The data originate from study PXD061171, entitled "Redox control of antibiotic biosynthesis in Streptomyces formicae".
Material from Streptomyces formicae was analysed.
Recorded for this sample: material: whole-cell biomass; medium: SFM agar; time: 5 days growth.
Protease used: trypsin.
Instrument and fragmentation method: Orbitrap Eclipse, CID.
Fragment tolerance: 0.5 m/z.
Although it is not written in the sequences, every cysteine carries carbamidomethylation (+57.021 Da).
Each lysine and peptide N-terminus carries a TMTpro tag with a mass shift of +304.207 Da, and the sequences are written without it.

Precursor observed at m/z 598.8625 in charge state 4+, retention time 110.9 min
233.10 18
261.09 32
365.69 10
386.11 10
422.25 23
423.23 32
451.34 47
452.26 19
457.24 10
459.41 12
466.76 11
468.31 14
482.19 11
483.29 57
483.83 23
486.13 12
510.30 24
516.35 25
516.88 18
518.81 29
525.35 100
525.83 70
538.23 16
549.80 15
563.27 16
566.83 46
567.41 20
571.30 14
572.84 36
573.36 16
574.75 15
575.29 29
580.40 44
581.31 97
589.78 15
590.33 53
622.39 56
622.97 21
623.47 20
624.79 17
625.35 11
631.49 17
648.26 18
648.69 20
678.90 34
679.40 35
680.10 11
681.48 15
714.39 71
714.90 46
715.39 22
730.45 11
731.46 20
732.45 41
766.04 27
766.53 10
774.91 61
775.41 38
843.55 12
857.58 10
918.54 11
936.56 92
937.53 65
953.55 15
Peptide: QVSLADLIVLAGSAAVEK
ID confidence: secure, 99%
Modified residues: only the fixed ones; Elemental formula: C95[13C]14H188N22[15N]4O32; Calculated monoisotopic mass: 2391.4234 Da; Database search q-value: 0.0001; Protein match: Catalase-peroxidase (katG, A0A291Q0V3); Location: 535-552; Protein's organism: Streptomyces formicae; Neutral mass: 2391.421 Da; Order not fixed by the main ion series: Q1-L4, A5-D6, G12-A15
Peak assignments:
233.10 18 ?
261.09 32 ?
365.69 10 ?
386.11 10 ?
422.25 23 ?
423.23 32 ?
451.34 47 y1
452.26 19 y1 iso1
457.24 10 ?
459.41 12 ?
466.76 11 ?
468.31 14 ?
482.19 11 ?
483.29 57 y7^2
483.83 23 ?
486.13 12 ?
510.30 24 ?
516.35 25 ?
516.88 18 ?
518.81 29 ?
525.35 100 ?
525.83 70 ?
538.23 16 ?
549.80 15 ?
563.27 16 ?
566.83 46 ?
567.41 20 ?
571.30 14 ?
572.84 36 ?
573.36 16 ?
574.75 15 ?
575.29 29 y9^2
580.40 44 y2
581.31 97 ?
589.78 15 ?
590.33 53 ?
622.39 56 b9^2
622.97 21 ?
623.47 20 ?
624.79 17 y10^2
625.35 11 ?
631.49 17 ?
648.26 18 ?
648.69 20 ?
678.90 34 b10^2
679.40 35 y3
680.10 11 ?
681.48 15 y11^2
714.39 71 ?
714.90 46 b11^2
715.39 22 ?
730.45 11 ?
731.46 20 ?
732.45 41 b4
766.04 27 ?
766.53 10 ?
774.91 61 ?
775.41 38 ?
843.55 12 ?
857.58 10 b15^2
918.54 11 b6
936.56 92 ?
937.53 65 ?
953.55 15 ?